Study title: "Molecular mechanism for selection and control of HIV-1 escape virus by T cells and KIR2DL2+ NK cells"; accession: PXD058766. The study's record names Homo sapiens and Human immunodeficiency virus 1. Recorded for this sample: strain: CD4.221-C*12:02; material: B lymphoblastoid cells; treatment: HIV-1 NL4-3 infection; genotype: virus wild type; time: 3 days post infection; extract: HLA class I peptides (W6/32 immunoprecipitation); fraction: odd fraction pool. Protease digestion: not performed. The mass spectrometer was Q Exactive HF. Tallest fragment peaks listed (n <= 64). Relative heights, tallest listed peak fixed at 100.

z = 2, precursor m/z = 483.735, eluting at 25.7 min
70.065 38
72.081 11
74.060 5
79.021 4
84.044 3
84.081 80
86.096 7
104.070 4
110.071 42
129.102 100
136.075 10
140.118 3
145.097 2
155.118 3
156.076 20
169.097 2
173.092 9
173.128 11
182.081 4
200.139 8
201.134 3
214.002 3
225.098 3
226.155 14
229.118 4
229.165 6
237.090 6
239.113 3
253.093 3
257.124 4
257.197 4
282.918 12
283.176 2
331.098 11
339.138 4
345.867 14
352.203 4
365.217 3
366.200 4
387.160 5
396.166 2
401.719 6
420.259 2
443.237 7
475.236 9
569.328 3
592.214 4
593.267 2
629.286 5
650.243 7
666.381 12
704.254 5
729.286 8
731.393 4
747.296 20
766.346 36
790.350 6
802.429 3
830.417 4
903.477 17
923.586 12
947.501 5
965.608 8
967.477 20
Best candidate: SIHDGTVTH
Confidence: good, 90%
Other candidates: none close
Chemical formula: C40H63N13O15; Calculated mass: 965.4567 Da; Matched intensity: 21%; Bond coverage: 4 of 8; Source protein: Ribosomal protein S6 kinase beta-1 (RPS6KB1, P23443); Species: Homo sapiens; Neutral mass: 965.455 Da; Order taken from the database: S1-I2, D4-V7
Fragment annotation: 72.081 V immonium | 74.060 T immonium | 86.096 L/I immonium | 110.071 H immonium | 156.076 y(1) | 173.128 a(2) | 239.113 y(2)-H2O | 257.124 y(2) | 593.267 b(6)-H2O | 629.286 y(6) | 766.346 y(7)